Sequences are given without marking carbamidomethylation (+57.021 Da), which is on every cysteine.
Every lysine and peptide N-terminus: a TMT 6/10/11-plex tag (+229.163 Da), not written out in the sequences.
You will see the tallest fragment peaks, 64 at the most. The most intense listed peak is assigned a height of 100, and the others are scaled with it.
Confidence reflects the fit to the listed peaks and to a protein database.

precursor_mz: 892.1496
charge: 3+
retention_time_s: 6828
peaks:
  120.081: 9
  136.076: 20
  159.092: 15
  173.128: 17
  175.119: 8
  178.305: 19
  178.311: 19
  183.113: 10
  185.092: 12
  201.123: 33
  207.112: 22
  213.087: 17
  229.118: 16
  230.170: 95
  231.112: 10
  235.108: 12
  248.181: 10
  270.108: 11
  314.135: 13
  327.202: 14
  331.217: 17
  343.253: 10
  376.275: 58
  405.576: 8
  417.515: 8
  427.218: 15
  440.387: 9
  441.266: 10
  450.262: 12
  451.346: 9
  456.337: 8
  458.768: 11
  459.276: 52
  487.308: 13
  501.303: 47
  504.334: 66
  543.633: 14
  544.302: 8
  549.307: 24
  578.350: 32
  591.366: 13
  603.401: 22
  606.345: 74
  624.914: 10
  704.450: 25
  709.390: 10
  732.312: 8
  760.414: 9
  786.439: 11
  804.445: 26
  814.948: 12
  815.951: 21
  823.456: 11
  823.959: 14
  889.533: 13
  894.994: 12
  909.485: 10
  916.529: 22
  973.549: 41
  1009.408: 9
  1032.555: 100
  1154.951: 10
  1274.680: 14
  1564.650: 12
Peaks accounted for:
376.275	y1 +K
504.334	y2 +Q
603.401	y3 +V
704.450	y4 +T
916.529	y6 +PD
458.768	y6(2+)
973.549	y7 +G
331.217	b1 +T
459.276	b2 +Q
606.345	b3 +F
804.445	b5 +PT
1032.555	b7 +LD
1274.680	b9 +IE
487.308	y2-NH3
441.266	b2-H2O
786.439	b5-H2O
578.350	a3
173.128	int TV-CO
183.113	int TV-H2O
185.092	int PD-CO
201.123	int TV
213.087	int PD
229.118	int LD
270.108	int GPD
314.135	int PDT
427.218	int PTLD
120.081	Imm-F
230.170	whole tag
Peptide matches:
- TQFPTLDIEVDGGVGPDTVQK, probability 0.99
PTMs: only the fixed ones | Theoretical neutral mass: 2673.4267 Da | Mass error: +0.1 ppm | Matched intensity: 64% | Backbone bonds with an ion: 12 of 20 | Measured neutral mass: 2673.427 Da

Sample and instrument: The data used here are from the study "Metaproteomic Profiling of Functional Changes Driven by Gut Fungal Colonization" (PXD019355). Source organism: Mus musculus. Recorded for this sample: material: jejunal tissue. Enzyme: trypsin. Instrument: Orbitrap Fusion Lumos (fragmentation by HCD).